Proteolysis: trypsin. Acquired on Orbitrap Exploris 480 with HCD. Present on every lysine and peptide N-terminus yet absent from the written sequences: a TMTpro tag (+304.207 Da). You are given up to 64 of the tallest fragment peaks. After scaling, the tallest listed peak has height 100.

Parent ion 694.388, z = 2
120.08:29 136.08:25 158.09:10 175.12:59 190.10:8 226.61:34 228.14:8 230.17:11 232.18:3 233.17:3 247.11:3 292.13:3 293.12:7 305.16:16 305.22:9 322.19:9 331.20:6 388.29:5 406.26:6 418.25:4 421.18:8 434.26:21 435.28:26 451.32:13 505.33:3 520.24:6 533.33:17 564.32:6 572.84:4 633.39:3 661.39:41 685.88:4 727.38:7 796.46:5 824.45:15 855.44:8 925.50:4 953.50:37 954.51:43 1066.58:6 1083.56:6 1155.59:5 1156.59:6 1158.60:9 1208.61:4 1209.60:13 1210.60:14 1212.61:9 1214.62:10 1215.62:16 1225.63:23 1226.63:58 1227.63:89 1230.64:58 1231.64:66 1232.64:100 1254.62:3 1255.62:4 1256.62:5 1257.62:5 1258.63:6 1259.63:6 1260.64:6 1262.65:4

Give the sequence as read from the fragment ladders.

The neutral mass of the precursor (m/z 694.388, 2+) is 1386.761 Da.

y fragments, read from the C-terminus, starting with one water and one proton (19.018):
y1 175.12: +156.10 = R
y2 322.19: +147.07 = F
y3 435.28: +113.09 = L/I
y4 564.32: +129.04 = E
y5 727.38: +163.06 = Y
y6 855.44: +128.06 = Q
y7 954.51: +99.07 = V
From the last y ion to the intact peptide (MH+): 433.26 = E with the terminal +304.21

Reading from the N-terminal end, the b series starts at a proton (1.007):
b1 434.26: +433.25 = E with the terminal +304.21
b2 533.33: +99.07 = V
b3 661.39: +128.06 = Q
b4 824.45: +163.06 = Y
b5 953.50: +129.05 = E
b6 1066.58: +113.08 = L/I
(MH+ - H2O) less the final b ion: 303.18 = a gap, perhaps F + R

We match the spectrum to EVQYEIFR, calculated mass 1386.747 Da. These steps cannot tell L from I.

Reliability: firm, 99%
Ions assigned:
ion	m/z
imm F	120.08
imm Y	136.08
y1-17	158.09
y1	175.12
y2-17	305.16
intact tag	305.22
y2	322.19
a1	406.26
y3-17	418.25
int(QYE)	421.18
b1	434.26
y3	435.28
a2	505.33
int(VQYE)	520.24
b2	533.33
y4	564.32
a3	633.39
b3	661.39
precursor-17^2	685.88
y5	727.38
a4	796.46
b4	824.45
y6	855.44
a5	925.50
b5	953.50
y7	954.51
b6	1066.58